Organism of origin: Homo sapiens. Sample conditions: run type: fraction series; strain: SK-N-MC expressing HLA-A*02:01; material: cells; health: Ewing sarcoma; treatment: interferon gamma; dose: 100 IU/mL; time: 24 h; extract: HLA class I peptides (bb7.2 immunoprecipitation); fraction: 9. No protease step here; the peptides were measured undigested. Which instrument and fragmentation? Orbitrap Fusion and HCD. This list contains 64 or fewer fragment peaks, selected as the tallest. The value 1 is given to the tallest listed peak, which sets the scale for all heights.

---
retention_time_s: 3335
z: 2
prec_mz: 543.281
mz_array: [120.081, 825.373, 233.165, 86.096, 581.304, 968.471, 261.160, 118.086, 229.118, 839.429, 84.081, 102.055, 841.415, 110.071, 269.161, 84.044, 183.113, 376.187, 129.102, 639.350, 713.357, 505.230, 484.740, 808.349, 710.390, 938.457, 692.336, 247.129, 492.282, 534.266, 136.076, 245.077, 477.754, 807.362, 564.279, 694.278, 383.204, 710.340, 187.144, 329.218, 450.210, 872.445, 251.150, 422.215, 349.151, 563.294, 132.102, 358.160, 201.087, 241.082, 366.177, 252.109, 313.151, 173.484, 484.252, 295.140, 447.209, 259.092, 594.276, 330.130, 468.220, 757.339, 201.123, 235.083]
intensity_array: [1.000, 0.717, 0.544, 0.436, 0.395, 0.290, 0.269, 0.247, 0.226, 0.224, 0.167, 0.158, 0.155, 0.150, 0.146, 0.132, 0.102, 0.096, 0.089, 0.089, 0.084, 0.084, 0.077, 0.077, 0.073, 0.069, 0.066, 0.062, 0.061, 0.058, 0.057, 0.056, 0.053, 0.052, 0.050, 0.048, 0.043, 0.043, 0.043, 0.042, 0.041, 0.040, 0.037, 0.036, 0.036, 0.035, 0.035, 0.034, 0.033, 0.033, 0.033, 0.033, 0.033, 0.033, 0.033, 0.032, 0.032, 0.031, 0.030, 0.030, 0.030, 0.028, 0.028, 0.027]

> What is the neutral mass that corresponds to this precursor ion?
It comes to 1084.547 Da, via (m/z − 1.00728) × 2.

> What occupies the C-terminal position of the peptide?
That is valine (V).

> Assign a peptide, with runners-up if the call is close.
KTVYFAEEV
Probability correct: 0.99

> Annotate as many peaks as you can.
m/z 120.08: imm. F
m/z 968.47: b8
m/z 118.09: y1
m/z 229.12: y2-18
m/z 839.43: b7
m/z 84.08: imm. K-17
m/z 102.06: imm. E
m/z 84.04: imm. E-18
m/z 639.35: b5
m/z 484.74: b8^2
m/z 710.39: b6
m/z 247.13: y2
m/z 492.28: b4
m/z 136.08: imm. Y
m/z 329.22: b3
m/z 358.16: y3-18
m/z 447.21: y4
m/z 594.28: y5
m/z 330.13: AEE internal
m/z 757.34: y6
Further peaks fit a co-eluting peptide: FLDEPTNHL [z=2] - y1 132.10, b2 261.16, y2 269.16, b3 376.19, y3 383.20, y4 484.25, b4 505.23, y5 581.30, y7 825.37, y8 938.46